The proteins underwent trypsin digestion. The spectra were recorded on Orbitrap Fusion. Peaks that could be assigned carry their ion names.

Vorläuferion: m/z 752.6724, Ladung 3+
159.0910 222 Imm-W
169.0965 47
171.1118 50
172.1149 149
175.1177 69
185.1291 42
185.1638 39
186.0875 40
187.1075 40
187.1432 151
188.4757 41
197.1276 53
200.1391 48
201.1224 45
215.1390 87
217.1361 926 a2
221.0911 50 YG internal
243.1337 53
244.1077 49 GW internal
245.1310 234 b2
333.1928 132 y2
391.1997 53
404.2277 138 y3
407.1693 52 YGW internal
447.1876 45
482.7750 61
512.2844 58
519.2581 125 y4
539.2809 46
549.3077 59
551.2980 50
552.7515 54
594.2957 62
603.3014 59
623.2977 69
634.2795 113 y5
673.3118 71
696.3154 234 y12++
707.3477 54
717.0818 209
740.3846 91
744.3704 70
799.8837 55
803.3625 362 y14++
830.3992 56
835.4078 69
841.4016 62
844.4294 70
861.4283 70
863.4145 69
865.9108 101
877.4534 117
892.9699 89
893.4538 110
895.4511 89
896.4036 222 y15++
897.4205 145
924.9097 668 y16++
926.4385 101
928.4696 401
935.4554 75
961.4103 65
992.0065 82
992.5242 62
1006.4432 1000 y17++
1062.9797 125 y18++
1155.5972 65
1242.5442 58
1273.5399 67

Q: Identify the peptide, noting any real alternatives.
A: MLYGWVDAGERQTDDDAWK
Confidence: 99%